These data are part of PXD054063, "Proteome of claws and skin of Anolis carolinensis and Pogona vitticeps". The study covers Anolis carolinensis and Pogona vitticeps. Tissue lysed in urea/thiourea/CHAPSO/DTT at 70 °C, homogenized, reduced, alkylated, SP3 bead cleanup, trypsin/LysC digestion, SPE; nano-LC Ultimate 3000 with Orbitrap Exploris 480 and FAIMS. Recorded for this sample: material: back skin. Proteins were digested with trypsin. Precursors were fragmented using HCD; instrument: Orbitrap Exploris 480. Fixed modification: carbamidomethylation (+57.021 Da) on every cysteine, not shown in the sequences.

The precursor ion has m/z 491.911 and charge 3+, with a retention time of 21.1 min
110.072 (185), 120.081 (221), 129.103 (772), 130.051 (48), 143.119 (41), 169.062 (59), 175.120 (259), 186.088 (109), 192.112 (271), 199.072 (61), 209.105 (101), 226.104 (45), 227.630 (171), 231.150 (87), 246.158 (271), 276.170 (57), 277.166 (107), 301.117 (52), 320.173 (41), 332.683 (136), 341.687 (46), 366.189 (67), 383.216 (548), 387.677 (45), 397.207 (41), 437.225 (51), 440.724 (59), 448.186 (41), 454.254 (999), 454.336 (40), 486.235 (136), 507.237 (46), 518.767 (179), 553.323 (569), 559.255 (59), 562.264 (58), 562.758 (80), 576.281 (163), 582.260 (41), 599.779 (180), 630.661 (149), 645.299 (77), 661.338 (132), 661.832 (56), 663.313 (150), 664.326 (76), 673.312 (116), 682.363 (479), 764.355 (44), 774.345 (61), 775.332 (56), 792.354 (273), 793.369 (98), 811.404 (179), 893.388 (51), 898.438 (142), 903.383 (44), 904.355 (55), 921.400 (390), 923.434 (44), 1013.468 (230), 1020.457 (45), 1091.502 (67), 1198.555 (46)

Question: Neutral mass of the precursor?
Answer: Result 1472.711 Da; calc: (m/z − 1.00728) × 3.

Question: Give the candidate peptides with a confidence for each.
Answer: KFGQDSEEVAHAR (0.99)

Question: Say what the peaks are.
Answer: Imm-H at 110.07, Imm-F at 120.08, y1 at 175.12, GQ internal at 186.09, y3++ at 192.11, AH internal at 209.11, y4++ at 227.63, y2 at 246.16, b2 at 276.17, y5++ at 277.17, GQD internal at 301.12, y6-H2O++ at 332.68, y6++ at 341.69, y3-NH3 at 366.19, y3 at 383.22, b7-H2O++ at 387.68, y7-H2O++ at 397.21, y4-NH3 at 437.23, y8-H2O++ at 440.72, FGQD internal at 448.19, y4 at 454.25, precursor-NH3+++ at 486.24, y9++ at 507.24, y5 at 553.32, b5-NH3 at 559.26, y10-H2O++ at 562.26, y10-NH3++ at 562.76, b5 at 576.28, y11++ at 599.78, b6-H2O at 645.30, b6 at 663.31, y12++ at 673.31, y6 at 682.36, a7 at 764.36, b7-H2O at 774.35, b7-NH3 at 775.33, b7 at 792.35, y7 at 811.40, y8 at 898.44, b8-H2O at 903.38, b8 at 921.40, y9 at 1013.47, b9 at 1020.46, b10 at 1091.50, y11 at 1198.56

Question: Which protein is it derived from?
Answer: Alpha-2-macroglobulin-like protein 1 isoform X1 (LOC110069780, A0ABM5FQT1, Pogona vitticeps), residues 95 to 107.

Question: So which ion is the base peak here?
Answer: m/z 454.254, ion y4, the last 4 residues (AHAR), charge 1+.